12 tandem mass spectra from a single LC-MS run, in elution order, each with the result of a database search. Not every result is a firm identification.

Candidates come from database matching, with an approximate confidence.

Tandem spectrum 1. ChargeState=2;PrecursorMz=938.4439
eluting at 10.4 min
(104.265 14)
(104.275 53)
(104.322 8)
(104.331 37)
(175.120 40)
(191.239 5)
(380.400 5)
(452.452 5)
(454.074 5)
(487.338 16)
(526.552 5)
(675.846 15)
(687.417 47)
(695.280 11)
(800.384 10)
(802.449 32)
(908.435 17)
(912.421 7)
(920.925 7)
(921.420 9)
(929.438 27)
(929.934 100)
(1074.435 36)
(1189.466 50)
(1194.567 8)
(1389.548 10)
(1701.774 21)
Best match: MQHERNYDDAELAKR, 0.90
PTMs: none
Chemical formula: C77H122N26O27S
Monoisotopic mass: 1874.8693 Da
Precursor error: +2.1 ppm
Backbone bonds with an ion: 6 of 14
Peak annotations:
- 175.120: y1
- 487.338: y4
- 675.846: y11++
- 687.417: y6
- 695.280: b11++
- 800.384: y13-NH3++
- 802.449: y7
- 929.438: prec-H2O++
- 929.934: prec-NH3++
- 1074.435: b8
- 1189.466: b9
- 1194.567: y10
- 1389.548: b11
- 1701.774: b14

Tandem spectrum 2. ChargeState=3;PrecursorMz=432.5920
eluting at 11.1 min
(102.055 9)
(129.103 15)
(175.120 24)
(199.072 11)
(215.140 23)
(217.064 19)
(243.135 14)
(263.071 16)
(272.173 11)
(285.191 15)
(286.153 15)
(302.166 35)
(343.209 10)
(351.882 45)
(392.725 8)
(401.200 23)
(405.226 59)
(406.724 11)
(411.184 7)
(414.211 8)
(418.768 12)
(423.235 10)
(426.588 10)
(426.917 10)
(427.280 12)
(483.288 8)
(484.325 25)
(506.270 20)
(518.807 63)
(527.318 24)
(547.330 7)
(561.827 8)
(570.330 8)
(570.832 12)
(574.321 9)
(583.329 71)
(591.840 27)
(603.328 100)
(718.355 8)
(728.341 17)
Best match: LEAEGRRPVLR, 0.99
PTMs: none
Chemical formula: C55H98N20O16
Monoisotopic mass: 1294.7470 Da
Precursor error: +5.6 ppm
Backbone bonds with an ion: 5 of 10
Peak annotations:
- 102.055: Imm-E
- 175.120: y1
- 215.140: a2
- 243.135: b2
- 351.882: y9+++
- 406.724: b7++
- 414.211: internal-AEGR
- 418.768: y7-NH3++
- 426.588: prec-H2O+++
- 426.917: prec-NH3+++
- 427.280: y7++
- 483.288: y8-NH3++
- 484.325: y4
- 518.807: y9-NH3++
- 527.318: y9++
- 583.329: y10-NH3++
- 591.840: y10++

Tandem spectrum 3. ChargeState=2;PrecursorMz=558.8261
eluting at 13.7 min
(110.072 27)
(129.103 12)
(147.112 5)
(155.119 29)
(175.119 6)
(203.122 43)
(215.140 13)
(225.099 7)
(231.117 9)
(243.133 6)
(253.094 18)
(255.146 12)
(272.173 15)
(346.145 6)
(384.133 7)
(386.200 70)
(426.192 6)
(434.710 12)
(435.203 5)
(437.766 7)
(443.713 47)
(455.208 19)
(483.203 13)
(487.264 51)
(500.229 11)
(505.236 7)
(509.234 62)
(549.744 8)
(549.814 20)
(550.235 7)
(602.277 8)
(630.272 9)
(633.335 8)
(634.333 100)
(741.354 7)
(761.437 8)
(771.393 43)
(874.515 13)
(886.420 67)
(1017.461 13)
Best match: EILKKWGDK, 0.90
PTMs: none
Chemical formula: C52H85N13O14
Monoisotopic mass: 1115.6339 Da
Precursor error: +3.4 ppm
Backbone bonds with an ion: 5 of 8
Peak annotations:
- 129.103: y1-H2O
- 147.112: y1
- 215.140: a2
- 243.133: b2
- 437.766: y7++
- 505.236: y4
- 549.814: prec-H2O++
- 633.335: y5
- 761.437: y6
- 874.515: y7
Likely interfering peptide: VMDHFTNPR (2+, m/z 558.77): y1 175.119, b2 231.117, y2 272.173, b3 346.145, b4 483.203, y4 487.264, b5 630.272, y5 634.333, y6 771.393, y7 886.420, y8 1017.461

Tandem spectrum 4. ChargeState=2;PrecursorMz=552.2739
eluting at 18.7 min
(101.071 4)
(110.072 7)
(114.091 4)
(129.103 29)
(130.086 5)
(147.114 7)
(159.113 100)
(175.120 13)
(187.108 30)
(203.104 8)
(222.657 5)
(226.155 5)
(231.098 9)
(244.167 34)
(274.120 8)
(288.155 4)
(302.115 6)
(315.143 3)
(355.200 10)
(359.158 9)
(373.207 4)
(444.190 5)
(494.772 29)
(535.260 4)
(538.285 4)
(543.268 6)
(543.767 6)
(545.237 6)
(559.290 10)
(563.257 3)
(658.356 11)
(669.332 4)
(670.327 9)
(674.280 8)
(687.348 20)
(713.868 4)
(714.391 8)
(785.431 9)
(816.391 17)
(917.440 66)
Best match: SVTEQWEPK, 0.99
PTMs: none
Chemical formula: C49H74N12O17
Monoisotopic mass: 1102.5295 Da
Precursor error: +3.4 ppm
Backbone bonds with an ion: 7 of 8
Peak annotations:
- 101.071: Imm-Q
- 129.103: y1-H2O
- 130.086: y1-NH3
- 147.114: y1
- 159.113: a2
- 187.108: b2
- 203.104: internal-TE-CO
- 226.155: y2-H2O
- 231.098: internal-TE
- 244.167: y2
- 288.155: b3
- 355.200: y3-H2O
- 359.158: internal-TEQ
- 373.207: y3
- 444.190: internal-EQW
- 543.268: prec-H2O++
- 543.767: prec-H2O++ isotope
- 545.237: internal-TEQW
- 559.290: y4
- 669.332: y5-H2O
- 670.327: y5-NH3
- 687.348: y5
- 816.391: y6
- 917.440: y7

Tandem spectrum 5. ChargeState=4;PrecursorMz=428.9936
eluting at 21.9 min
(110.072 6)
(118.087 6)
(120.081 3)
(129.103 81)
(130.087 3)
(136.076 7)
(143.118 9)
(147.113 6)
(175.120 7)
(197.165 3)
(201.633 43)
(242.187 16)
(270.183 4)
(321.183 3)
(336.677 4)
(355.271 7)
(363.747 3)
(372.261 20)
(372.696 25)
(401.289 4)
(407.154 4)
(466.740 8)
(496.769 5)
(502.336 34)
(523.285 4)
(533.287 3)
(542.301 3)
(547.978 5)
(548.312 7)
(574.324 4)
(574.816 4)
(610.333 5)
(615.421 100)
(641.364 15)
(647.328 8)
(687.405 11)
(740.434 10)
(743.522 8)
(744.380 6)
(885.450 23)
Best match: AGNRLTLHEINYAIK, 0.90
PTMs: none
Chemical formula: C76H125N23O22
Monoisotopic mass: 1711.9370 Da
Precursor error: +4.9 ppm
Backbone bonds with an ion: 4 of 14
Peak annotations:
- 110.072: Imm-H
- 129.103: y1-H2O
- 130.087: y1-NH3
- 136.076: Imm-Y
- 147.113: y1
- 496.769: b9++
- 542.301: y9-NH3++
- 547.978: y14+++
- 548.312: y14+++ isotope
- 610.333: b11++
Likely interfering peptide: LKITLIR (2+, m/z 428.80): y1 175.120, b2 242.187, b3 355.271, y3 401.289, y4 502.336, y5 615.421

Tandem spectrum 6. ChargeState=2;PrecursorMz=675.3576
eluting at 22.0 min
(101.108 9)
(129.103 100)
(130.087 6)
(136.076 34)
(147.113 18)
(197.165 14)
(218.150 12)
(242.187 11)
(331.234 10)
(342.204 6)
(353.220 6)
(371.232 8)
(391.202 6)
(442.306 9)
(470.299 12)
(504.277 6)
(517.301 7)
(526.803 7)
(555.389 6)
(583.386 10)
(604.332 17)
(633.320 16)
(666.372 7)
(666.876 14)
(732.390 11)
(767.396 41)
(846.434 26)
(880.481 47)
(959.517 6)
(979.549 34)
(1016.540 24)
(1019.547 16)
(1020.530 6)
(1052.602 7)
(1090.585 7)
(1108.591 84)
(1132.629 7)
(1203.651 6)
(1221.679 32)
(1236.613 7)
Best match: LGYGLNVEQTQK, 0.99
PTMs: none
Chemical formula: C59H96N16O20
Monoisotopic mass: 1348.6987 Da
Precursor error: +1.5 ppm
Backbone bonds with an ion: 8 of 11
Peak annotations:
- 101.108: Imm-K
- 129.103: y1-H2O
- 130.087: y1-NH3
- 136.076: Imm-Y
- 147.113: y1
- 391.202: b4
- 504.277: b5
- 633.320: y5
- 732.390: y6
- 846.434: b8
- 959.517: y8
- 1016.540: y9
- 1236.613: y11
Likely interfering peptide: KIEVIYSGELAK (2+, m/z 675.39): y2 218.150, b2 242.187, y3 331.234, b3 371.232, b4 470.299, y5 517.301, b5 583.386, y6 604.332, y7 767.396, y8 880.481, y9 979.549, b9 1019.547, y10 1108.591, b10 1132.629, y11 1221.679

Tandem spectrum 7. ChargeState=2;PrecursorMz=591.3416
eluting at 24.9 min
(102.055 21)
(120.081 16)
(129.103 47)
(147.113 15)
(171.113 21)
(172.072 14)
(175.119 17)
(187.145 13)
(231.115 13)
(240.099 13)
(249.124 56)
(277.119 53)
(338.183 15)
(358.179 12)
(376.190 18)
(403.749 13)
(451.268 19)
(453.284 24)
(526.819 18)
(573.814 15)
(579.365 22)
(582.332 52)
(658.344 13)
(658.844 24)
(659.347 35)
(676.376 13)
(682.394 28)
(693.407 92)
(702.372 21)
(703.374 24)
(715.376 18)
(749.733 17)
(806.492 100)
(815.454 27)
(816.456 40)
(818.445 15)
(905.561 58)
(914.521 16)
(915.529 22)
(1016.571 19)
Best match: EFVINKLYR, 0.99
PTMs: none
Chemical formula: C56H88N14O14
Monoisotopic mass: 1180.6604 Da
Precursor error: +6.9 ppm
Backbone bonds with an ion: 8 of 8
Peak annotations:
- 102.055: a1
- 120.081: Imm-F
- 175.119: y1
- 249.124: a2
- 277.119: b2
- 338.183: y2
- 358.179: b3-H2O
- 376.190: b3
- 403.749: y6++
- 451.268: y3
- 453.284: y7++
- 526.819: y8++
- 579.365: y4
- 582.332: prec-H2O++
- 676.376: y5-NH3
- 693.407: y5
- 806.492: y6
- 905.561: y7

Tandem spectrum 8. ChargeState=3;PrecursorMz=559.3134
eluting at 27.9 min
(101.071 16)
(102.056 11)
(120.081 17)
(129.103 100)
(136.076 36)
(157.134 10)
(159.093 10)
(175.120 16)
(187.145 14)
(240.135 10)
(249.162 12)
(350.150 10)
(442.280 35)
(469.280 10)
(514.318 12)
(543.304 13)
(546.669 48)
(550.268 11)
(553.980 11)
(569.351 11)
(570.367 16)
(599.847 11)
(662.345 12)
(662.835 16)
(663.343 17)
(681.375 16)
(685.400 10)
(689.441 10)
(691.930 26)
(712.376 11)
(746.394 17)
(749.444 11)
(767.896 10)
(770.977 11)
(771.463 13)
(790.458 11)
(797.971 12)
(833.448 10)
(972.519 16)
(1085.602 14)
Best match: KWYILDATDKPLGR, 0.99
PTMs: none
Chemical formula: C78H122N20O21
Monoisotopic mass: 1674.9093 Da
Precursor error: +5.4 ppm
Backbone bonds with an ion: 7 of 13
Peak annotations:
- 136.076: Imm-Y
- 159.093: Imm-W
- 175.120: y1
- 442.280: y4
- 543.304: y10++
- 599.847: y11++
- 681.375: y12++
- 685.400: y6
- 972.519: y9
- 1085.602: y10

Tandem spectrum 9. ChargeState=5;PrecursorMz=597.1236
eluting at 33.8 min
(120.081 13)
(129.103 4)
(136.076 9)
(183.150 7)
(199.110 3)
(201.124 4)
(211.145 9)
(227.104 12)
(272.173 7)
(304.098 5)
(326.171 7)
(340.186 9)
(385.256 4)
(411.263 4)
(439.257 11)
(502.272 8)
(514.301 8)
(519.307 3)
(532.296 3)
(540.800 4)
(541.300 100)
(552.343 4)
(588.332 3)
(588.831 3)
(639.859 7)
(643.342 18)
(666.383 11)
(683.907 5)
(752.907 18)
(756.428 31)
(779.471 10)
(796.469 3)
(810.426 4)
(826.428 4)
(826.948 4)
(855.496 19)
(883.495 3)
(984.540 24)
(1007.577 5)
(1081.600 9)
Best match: GNYSLGVREQLIFPEIEYDKIDKVR, 0.60
Peak annotations:
- 120.081: Imm-F
- 136.076: Imm-Y
- 385.256: y3-NH3
- 502.272: y12+++
- 639.859: y10++
- 752.907: y12++
- 826.428: y13++
- 855.496: y7-H2O
Likely interfering peptide: LPEVLEELPR (2+, m/z 597.84): b2 211.145, y2 272.173, b3 340.186, b4 439.257, y4 514.301, b5 552.343, y5 643.342, y6 756.428, b7 810.426, y8 984.540

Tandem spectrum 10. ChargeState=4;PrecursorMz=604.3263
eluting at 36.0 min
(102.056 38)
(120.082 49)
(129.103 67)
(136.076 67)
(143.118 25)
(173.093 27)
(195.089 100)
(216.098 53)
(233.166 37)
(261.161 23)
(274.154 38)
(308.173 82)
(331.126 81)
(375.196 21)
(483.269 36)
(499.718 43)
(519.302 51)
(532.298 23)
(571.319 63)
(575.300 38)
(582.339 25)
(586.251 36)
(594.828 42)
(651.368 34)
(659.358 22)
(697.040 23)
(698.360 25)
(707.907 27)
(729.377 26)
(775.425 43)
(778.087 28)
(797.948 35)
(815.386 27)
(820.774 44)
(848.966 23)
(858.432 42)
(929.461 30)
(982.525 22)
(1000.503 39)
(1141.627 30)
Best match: GHIPEKDGILAGLLAAEM[+15.9949]VAAHGK, 0.90
PTMs: oxidation on M18
Chemical formula: C106H176N30O32S
Monoisotopic mass: 2413.2788 Da
Precursor error: -1.1 ppm
Backbone bonds with an ion: 9 of 23
Peak annotations:
- 102.056: Imm-E
- 129.103: y1-H2O
- 195.089: b2
- 308.173: b3
- 483.269: y5
- 582.339: y6
- 594.828: b12++
- 651.368: b13++
- 707.907: b14++
- 729.377: y7
- 929.461: y9
- 1000.503: y10

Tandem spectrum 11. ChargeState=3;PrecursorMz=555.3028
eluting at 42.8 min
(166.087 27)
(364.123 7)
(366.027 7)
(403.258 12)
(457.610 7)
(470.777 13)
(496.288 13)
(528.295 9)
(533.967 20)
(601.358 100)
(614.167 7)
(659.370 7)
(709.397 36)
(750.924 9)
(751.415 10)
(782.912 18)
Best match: VM[+15.9949]TDPIADFLTRIR, 0.90
PTMs: oxidation on M2
Chemical formula: C73H122N20O22S
Monoisotopic mass: 1662.8763 Da
Precursor error: +6.1 ppm
Backbone bonds with an ion: 5 of 13
Peak annotations:
- 403.258: y6++
- 496.288: y8++
- 533.967: prec-CH4SO+++
- 601.358: y10++
- 709.397: y12++
- 782.912: y13++

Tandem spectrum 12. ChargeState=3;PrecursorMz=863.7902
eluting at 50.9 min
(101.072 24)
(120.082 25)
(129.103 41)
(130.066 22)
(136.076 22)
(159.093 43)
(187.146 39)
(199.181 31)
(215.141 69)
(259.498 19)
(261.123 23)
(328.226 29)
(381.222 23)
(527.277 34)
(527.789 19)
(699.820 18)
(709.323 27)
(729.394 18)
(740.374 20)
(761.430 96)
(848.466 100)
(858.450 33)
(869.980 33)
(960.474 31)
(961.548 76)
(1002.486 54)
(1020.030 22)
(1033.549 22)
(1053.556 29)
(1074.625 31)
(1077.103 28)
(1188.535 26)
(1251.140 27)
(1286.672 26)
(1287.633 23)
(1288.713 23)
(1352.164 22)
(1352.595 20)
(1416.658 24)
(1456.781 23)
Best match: GSEEITRDNWIDVLLSPGVIYGR, 0.90
PTMs: none
Chemical formula: C115H181N31O37
Monoisotopic mass: 2588.3235 Da
Precursor error: +9.8 ppm
Backbone bonds with an ion: 7 of 22
Peak annotations:
- 136.076: Imm-Y
- 159.093: Imm-W
- 381.222: y7++
- 699.820: b12-H2O++
- 761.430: y7
- 848.466: y8
- 961.548: y9
- 1074.625: y10
- 1188.535: b10
- 1288.713: y12
- 1416.658: b12

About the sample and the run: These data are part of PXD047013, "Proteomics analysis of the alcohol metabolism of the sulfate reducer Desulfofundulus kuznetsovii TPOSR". The sample analysed here came from Desulfofundulus sp. TPOSR. Experimental condition: strain: TPOSR (DSM 110707); genome: GCF_011393055.1; material: cells; treatment: lactate (20 mM) as electron donor; time: mid-exponential phase. For digestion, trypsin was used. Instrument: Orbitrap Exploris 480, HCD.